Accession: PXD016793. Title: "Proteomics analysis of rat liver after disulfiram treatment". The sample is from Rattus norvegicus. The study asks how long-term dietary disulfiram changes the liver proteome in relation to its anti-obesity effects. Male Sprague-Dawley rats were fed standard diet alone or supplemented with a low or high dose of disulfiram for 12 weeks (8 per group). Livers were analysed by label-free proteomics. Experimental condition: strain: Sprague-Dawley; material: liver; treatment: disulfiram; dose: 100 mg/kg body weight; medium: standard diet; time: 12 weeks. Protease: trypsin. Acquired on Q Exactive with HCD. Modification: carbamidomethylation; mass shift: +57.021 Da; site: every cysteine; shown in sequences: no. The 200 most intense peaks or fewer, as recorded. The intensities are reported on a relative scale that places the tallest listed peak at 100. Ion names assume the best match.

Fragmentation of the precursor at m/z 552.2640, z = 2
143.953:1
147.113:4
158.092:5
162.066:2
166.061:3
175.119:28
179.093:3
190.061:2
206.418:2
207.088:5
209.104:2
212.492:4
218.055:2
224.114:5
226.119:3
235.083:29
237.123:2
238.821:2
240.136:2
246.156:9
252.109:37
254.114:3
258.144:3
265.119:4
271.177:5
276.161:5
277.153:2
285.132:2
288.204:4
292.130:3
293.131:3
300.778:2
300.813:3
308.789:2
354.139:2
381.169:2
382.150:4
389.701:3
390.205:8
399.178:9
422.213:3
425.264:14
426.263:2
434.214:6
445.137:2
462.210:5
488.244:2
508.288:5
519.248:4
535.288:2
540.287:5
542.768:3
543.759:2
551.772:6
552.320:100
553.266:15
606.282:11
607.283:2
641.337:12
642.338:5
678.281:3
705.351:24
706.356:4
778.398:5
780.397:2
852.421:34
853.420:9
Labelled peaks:
m/z 175.12: y1
m/z 390.21: y4
m/z 519.25: y5
m/z 606.28: y6
m/z 705.35: y7
m/z 852.42: y8
m/z 252.11: b2
m/z 399.18: b3
m/z 158.09: y1-17
m/z 235.08: b2-17
m/z 381.17: b3-18
m/z 382.15: b3-17
m/z 224.11: a2
m/z 543.76: p-17^2
m/z 285.13: int(HF)
m/z 607.28: y6 M+1
m/z 706.36: y7 M+1
m/z 853.42: y8 M+1
Possible identities:
1) NHFVSEAGSR (near certain)
Modifications: none
Molecular formula: C46H70N16O16
Theoretical neutral mass: 1102.5156 Da
Mass error: -1.9 ppm
Matched intensity: 43%
Bonds covered: 6 of 9
Measured neutral mass: 1102.513 Da